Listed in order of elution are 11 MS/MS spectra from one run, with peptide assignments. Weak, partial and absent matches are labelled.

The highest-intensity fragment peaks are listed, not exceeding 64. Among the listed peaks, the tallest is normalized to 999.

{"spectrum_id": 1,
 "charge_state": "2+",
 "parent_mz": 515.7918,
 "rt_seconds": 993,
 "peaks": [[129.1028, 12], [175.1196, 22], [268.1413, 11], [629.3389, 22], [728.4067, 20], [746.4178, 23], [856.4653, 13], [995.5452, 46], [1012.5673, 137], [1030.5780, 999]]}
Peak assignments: 175.1196 [y1 +R]; 746.4178 [y7]; 629.3389 [b6]; 728.4067 [b7 +V]; 856.4653 [b8 +Q]; 268.1413 [b2-NH3]; 1030.5780 [p]
Possible peptides: {"QRSSGLVQR": 0.90}
Explained intensity: 85% | Cleavages seen: 4 of 8 | Neutral mass: 1029.569 Da | Order taken from the database: Q1-R2, S3-L6

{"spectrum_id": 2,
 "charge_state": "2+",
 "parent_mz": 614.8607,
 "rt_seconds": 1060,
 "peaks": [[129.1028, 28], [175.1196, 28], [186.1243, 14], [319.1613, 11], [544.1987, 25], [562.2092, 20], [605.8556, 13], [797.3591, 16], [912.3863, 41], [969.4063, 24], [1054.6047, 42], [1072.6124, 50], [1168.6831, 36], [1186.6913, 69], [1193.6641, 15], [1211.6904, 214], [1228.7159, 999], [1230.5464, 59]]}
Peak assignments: 175.1196 [y1 +R]; 1072.6124 [y8]; 1054.6047 [b8]; 605.8556 [p-H2O²⁺]; 1228.7159 [p]
Possible peptides: {"REIKERIER": 0.55, "RRLKEEIER": 0.15}
More than one peptide fits the precursor and some of the fragments.
Neutral mass: 1227.707 Da

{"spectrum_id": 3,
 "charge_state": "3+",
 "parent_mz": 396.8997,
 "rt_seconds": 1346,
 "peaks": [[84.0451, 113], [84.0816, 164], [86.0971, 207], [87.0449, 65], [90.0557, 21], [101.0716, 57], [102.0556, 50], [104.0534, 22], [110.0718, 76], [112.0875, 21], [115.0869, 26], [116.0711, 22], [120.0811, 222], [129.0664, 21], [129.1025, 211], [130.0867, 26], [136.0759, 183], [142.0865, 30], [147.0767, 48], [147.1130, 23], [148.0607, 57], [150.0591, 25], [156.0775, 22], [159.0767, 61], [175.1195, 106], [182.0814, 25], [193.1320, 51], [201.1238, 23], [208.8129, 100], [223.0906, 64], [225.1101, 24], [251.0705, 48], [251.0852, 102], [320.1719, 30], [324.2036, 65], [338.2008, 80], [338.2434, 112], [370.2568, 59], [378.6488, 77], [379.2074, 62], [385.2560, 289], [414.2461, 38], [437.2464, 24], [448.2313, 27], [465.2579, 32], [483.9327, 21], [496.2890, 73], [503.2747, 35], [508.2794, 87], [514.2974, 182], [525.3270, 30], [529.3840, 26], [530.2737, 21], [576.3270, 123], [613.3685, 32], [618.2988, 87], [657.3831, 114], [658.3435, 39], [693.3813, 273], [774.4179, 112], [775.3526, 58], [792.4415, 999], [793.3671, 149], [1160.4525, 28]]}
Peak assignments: 175.1195 [y1 +R]; 385.2560 [y3 +PL]; 193.1320 [y3²⁺]; 514.2974 [y4 +E]; 613.3685 [y5 +V]; 320.1719 [b2 +YR]; 448.2313 [b3 +Q]; 576.3270 [b4 +K]; 338.2008 [b5²⁺ +V]; 496.2890 [y4-H2O]; 657.3831 [b5-H2O]; 84.0451 [Imm-E-H2O]; 84.0816 [Imm-K-NH3]; 86.0971 [Imm-L/I]; 101.0716 [Imm-Q]; 102.0556 [Imm-E]; 112.0875 [Imm-R-NH3]; 136.0759 [Imm-Y]
Possible peptides: {"YRQKVEPLR": 0.99}
Explained intensity: 33% | Cleavages seen: 6 of 8 | Neutral mass: 1187.677 Da | Order taken from the database: Y1-R2, P7-L8

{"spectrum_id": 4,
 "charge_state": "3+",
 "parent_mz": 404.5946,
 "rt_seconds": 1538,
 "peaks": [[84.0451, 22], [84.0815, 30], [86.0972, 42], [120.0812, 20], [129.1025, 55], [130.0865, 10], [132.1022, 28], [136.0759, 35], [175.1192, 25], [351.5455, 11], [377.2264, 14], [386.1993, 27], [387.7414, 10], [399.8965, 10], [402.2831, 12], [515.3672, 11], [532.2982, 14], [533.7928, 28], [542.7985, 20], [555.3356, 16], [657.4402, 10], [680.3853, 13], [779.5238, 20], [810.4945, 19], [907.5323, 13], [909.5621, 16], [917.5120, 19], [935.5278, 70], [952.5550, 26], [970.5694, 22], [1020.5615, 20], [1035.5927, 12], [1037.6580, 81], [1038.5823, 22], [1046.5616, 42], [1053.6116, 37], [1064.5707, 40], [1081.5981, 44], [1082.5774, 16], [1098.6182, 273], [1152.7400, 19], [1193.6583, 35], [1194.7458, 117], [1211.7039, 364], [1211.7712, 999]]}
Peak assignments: 175.1192 [y1 +R]; 402.2831 [y3 +VK]; 515.3672 [y4 +L]; 657.4402 [y6 +AA]; 555.3356 [b4]; 810.4945 [b7 +AAL]; 909.5621 [b8 +V]; 1037.6580 [b9 +K]; 680.3853 [b6-NH3]; 1211.7712 [p]; 84.0451 [Imm-E-H2O]; 84.0815 [Imm-K-NH3]; 86.0972 [Imm-L/I]
Possible peptides: {"RRLEAALVKR": 0.90}
Explained intensity: 46% | Cleavages seen: 5 of 9 | Neutral mass: 1210.762 Da | Order taken from the database: R1-E4

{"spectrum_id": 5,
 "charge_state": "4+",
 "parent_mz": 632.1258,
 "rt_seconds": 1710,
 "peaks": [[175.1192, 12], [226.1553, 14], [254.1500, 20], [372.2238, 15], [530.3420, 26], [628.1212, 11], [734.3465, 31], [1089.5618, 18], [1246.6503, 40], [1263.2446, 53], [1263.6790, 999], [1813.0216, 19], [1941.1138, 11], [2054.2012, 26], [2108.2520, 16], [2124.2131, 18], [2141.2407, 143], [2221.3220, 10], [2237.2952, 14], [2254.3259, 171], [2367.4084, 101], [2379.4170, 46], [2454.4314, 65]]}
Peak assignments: 372.2238 [y3 +PKQ]; 1813.0216 [y15]; 1941.1138 [y16 +K]; 2054.2012 [y17 +L]; 2141.2407 [y18 +S]; 2254.3259 [y19 +I]; 2367.4084 [y20 +I]; 2454.4314 [y21 +S]; 2379.4170 [b21]; 2124.2131 [y18-NH3]; 2237.2952 [y19-NH3]; 254.1500 [b3-H2O]; 1263.2446 [p²⁺]
Possible peptides: {"ASIISLKSDKKRKLEAKQEPKQ": 0.90}
Explained intensity: 37% | Cleavages seen: 9 of 21 | Neutral mass: 2524.474 Da | Order taken from the database: S8-E19, P20-K21

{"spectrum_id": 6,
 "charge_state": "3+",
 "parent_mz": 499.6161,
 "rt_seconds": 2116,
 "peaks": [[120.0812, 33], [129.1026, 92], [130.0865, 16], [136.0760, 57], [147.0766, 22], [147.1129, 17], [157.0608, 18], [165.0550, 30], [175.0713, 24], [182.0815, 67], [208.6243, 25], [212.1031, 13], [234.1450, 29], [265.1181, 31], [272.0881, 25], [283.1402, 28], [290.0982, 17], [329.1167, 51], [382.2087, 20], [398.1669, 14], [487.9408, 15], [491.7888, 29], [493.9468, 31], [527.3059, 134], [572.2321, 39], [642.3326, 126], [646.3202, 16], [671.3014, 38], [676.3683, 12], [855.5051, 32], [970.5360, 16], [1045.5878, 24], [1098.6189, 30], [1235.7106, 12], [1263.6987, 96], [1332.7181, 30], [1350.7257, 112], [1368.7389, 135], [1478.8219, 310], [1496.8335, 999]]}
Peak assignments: 147.1129 [y1 +K]; 234.1450 [y2 +S]; 855.5051 [y7]; 970.5360 [y8 +D]; 527.3059 [b4]; 642.3326 [b5 +D]; 1045.5878 [b8 +FKK]; 1263.6987 [b10 +AF]; 1350.7257 [b11 +S]; 129.1026 [y1-H2O]; 130.0865 [y1-NH3]; 1098.6189 [b9-H2O]; 1332.7181 [b11-H2O]; 1496.8335 [p]; 120.0812 [Imm-F]
Possible peptides: {"RRVDDFKKAFSK": 0.90}
Explained intensity: 62% | Cleavages seen: 5 of 11 | Neutral mass: 1495.826 Da | Order taken from the database: R1-D4, F6-K8, A9-F10

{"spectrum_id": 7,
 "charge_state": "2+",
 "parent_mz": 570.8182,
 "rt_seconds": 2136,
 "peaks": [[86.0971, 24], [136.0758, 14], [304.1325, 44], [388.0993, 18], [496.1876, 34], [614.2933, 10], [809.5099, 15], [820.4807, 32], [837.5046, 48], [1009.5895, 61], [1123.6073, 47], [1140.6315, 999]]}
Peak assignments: 304.1325 [y3 +PGM]; 837.5046 [b7]; 820.4807 [b7-NH3]; 809.5099 [a7]; 1140.6315 [p]; 86.0971 [Imm-L/I]
Possible peptides: {"RRIPVSQPGM": 0.60}
Neutral mass: 1139.622 Da

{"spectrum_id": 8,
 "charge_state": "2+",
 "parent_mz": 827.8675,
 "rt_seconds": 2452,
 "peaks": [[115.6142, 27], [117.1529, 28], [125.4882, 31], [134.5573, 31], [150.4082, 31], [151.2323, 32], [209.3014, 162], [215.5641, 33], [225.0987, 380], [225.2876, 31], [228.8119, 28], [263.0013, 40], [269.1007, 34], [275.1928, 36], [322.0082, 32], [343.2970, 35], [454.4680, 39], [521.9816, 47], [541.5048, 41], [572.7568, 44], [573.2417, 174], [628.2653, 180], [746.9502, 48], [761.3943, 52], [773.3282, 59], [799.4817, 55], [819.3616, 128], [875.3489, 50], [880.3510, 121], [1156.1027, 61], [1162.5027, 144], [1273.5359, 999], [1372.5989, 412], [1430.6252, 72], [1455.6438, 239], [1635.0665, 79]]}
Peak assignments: 1430.6252 [y13]; 225.0987 [b2 +HS]; 880.3510 [b9]; 573.2417 [b11²⁺ +HQ]; 1273.5359 [b12 +Q]; 1372.5989 [b13 +V]; 628.2653 [b12-H2O²⁺]; 1455.6438 [b14-H2O]; 819.3616 [p-NH3²⁺]
Possible peptides: {"HSAGGGSYYHQQVTY": 0.90}
Explained intensity: 67% | Cleavages seen: 5 of 14 | Neutral mass: 1653.720 Da | Order taken from the database: H1-S2, A3-Y9, H10-Q11, T14-Y15

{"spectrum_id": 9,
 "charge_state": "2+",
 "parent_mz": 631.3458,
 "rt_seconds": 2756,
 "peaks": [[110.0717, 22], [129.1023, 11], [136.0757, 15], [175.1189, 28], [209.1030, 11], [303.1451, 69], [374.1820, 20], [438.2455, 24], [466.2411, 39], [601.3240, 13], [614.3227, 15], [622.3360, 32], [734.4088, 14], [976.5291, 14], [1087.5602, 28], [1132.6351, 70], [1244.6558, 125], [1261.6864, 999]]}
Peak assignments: 175.1189 [y1 +R]; 734.4088 [y5]; 976.5291 [y7 +LE]; 1132.6351 [y8 +R]; 1087.5602 [b8]; 622.3360 [p-H2O²⁺]; 110.0717 [Imm-H]
Possible peptides: {"ERLEKFFHR": 0.90}
Explained intensity: 13% | Cleavages seen: 4 of 8 | Neutral mass: 1260.677 Da | Order taken from the database: L3-E4, K5-H8

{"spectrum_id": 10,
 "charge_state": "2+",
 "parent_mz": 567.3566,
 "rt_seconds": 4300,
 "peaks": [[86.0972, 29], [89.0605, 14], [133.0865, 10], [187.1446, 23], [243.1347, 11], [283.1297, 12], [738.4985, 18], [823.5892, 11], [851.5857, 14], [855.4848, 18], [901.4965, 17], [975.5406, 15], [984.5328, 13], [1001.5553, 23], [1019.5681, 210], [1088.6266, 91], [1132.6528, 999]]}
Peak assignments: 283.1297 [y2 +TY]; 738.4985 [b6]; 851.5857 [b7 +I]; 823.5892 [a7]; 86.0972 [Imm-L/I]
Possible peptides: {"KRVLLQITY": 0.90}
Explained intensity: 6% | Cleavages seen: 2 of 8 | Neutral mass: 1132.699 Da | Order taken from the database: K1-Q6, T8-Y9

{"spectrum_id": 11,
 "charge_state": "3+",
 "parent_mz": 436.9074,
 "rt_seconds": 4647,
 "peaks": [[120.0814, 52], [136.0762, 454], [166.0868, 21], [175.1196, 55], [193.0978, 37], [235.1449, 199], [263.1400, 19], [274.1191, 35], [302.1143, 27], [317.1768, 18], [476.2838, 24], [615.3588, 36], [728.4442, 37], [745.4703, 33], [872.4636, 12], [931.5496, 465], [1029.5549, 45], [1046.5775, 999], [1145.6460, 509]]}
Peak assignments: 175.1196 [y1 +R]; 476.2838 [y4 +STL]; 745.4703 [y6 +IR]; 931.5496 [y7 +W]; 1046.5775 [y8 +D]; 1145.6460 [y9 +V]; 263.1400 [b2 +YV]; 615.3588 [y5-NH3]; 728.4442 [y6-NH3]; 1029.5549 [y8-NH3]; 235.1449 [a2]; 274.1191 [DW-CO internal]; 302.1143 [DW internal]; 136.0762 [Imm-Y]
Possible peptides: {"YVDWIRSTLR": 0.99}
Explained intensity: 95% | Cleavages seen: 6 of 9 | Neutral mass: 1307.700 Da | Order taken from the database: I5-R6, S7-L9

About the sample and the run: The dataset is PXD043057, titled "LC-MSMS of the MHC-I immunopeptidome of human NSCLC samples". The sample under study is from Homo sapiens. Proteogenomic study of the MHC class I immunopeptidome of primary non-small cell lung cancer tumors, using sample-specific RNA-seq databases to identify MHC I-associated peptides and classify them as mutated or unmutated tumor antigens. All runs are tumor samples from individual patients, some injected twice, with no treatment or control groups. Conditions of this sample: material: lung tumor tissue; clinical group: non-small cell lung carcinoma; extract: MHC class I immunoprecipitation (W6/32), eluted peptides. Sample preparation did not include digestion with a protease. Run on orbitrap.